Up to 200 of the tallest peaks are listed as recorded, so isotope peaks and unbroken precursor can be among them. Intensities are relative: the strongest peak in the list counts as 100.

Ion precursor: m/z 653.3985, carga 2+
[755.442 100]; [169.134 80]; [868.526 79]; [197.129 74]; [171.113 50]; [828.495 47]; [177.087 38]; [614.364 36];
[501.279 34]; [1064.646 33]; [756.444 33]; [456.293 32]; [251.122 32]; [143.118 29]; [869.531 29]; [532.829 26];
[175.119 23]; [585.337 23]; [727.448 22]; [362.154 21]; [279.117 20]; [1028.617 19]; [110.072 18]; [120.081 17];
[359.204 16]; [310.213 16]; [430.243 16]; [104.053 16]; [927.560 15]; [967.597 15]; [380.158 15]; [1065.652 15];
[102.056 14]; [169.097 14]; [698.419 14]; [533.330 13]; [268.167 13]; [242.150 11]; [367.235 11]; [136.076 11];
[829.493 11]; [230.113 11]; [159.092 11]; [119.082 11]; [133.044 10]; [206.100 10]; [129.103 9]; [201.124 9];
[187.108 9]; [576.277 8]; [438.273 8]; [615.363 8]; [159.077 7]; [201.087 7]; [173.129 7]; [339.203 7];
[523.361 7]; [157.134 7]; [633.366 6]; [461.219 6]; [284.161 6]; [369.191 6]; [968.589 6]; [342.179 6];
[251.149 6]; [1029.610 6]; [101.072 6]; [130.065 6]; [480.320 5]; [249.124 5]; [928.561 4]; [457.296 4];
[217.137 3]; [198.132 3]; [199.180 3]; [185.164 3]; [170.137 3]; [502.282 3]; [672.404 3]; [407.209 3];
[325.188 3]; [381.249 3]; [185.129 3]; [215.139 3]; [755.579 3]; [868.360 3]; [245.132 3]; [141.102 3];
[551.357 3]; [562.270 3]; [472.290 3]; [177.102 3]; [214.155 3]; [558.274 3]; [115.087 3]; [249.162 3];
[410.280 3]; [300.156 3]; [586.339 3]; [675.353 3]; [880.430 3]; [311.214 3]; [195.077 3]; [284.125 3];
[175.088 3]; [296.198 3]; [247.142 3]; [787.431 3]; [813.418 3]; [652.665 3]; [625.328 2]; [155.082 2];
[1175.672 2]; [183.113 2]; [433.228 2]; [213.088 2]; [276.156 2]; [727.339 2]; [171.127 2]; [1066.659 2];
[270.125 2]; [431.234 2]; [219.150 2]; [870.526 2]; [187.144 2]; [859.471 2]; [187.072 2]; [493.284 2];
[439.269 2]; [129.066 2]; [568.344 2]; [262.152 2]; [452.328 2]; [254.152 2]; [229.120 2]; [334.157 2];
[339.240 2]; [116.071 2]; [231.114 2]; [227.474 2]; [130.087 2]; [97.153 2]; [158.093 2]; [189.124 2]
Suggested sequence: GLAPVLGIEPIAR [near certain]
PTMs: none; Elemental formula: C60H104N16O16; Theoretical neutral mass: 1304.7816 Da; Error: +0.6 ppm; Share of listed intensity explained: 41%; Bond coverage: 9 of 12; Organism: Paracoccus denitrificans; Neutral mass: 1304.782 Da
Assignments: 102.056 (E immonium), 143.118 (a2), 158.093 (y1-NH3), 171.113 (b2), 175.119 (y1), 214.155 (a3), 242.150 (b3), 268.167 (int. APV), 300.156 (int. GIE), 310.213 (int. PVL), 311.214 (int. PVL 13C), 339.203 (b4), 367.235 (int. PVLG), 381.249 (int. LAPV), 410.280 (a5), 438.273 (b5), 439.269 (y4-NH3), 456.293 (y4), 457.296 (y4 13C), 480.320 (int. PVLGI), 523.361 (a6), 532.829 (y10++), 533.330 (y10++ 13C), 551.357 (b6), 568.344 (y11++), 585.337 (y5), 586.339 (y5 13C), 698.419 (y6), 755.442 (y7), 756.444 (y7 13C), 868.526 (y8), 869.531 (y8 13C), 967.597 (y9), 1064.646 (y10), 1065.652 (y10 13C), 1066.659 (y10 13C2)

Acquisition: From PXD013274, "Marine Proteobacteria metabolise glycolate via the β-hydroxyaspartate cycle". The sample was prepared from Paracoccus denitrificans PD1222. The study asks how marine Proteobacteria assimilate glyoxylate derived from glycolate, and proposes the β-hydroxyaspartate cycle. The proteome of Paracoccus denitrificans grown on glycolate was compared with growth on succinate, with four replicate cultures per carbon source. The sample: strain: PD1222; material: cells; time: mid-exponential phase; extract: SDS lysate, tryptic peptides (SP3). The peptides come from proteins digested with trypsin. Acquired on Q Exactive.